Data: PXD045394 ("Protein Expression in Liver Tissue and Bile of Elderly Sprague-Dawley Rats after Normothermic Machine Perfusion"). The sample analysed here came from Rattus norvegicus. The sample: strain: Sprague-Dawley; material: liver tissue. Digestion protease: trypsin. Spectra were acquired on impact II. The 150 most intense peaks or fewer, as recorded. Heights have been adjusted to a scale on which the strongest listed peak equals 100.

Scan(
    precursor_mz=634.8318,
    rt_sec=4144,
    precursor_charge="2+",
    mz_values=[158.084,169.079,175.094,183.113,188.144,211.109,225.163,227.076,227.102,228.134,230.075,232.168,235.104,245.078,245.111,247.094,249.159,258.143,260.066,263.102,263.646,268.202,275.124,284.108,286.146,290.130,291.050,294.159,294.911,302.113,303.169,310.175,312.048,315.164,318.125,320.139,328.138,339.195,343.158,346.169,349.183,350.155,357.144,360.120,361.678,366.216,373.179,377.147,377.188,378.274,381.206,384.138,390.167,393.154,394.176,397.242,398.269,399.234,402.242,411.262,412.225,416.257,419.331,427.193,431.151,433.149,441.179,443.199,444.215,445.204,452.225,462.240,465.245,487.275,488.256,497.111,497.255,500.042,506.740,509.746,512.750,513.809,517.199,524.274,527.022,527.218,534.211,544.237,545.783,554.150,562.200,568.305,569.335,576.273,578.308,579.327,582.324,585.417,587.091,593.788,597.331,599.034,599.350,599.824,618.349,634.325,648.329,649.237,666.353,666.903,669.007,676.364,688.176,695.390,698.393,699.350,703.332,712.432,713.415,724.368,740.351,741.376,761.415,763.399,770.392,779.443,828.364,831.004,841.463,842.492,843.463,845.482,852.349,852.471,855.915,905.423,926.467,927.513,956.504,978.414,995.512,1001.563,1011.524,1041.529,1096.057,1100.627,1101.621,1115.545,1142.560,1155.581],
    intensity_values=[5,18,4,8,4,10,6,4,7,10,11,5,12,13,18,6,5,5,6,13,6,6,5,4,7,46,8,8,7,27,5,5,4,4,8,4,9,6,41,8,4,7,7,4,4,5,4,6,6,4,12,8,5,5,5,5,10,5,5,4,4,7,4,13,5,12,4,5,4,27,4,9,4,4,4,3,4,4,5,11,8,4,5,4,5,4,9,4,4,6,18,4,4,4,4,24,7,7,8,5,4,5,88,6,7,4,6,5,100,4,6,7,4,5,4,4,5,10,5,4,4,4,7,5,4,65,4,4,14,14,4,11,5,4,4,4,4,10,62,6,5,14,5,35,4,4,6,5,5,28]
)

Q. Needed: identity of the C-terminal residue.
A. R (arginine).

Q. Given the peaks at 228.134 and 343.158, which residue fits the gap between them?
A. The step is 115.024; aspartate (D) has residue mass 115.027 and matches it.

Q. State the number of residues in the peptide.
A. Peptide length = 10 residues.

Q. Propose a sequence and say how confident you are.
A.
#1 LNDFISYLQR, almost certain

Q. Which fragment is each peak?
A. 666.353 [y5]; 779.443 [y6]; 343.158 [b3]; 1041.529 [y8]; 1155.581 [y9]; 579.327 [y4]; 211.109 [b2-NH3]; 228.134 [b2]; 512.750 [y8-NH3²⁺]; 286.146 [y2-NH3]; 761.415 [y6-H2O]; 416.257 [y3]; 377.147 [internal NDF]; 399.234 [y3-NH3]; 315.164 [a3]

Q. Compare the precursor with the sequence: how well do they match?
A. Referenced to the computed m/z of 634.8353, the error is -5.5 ppm.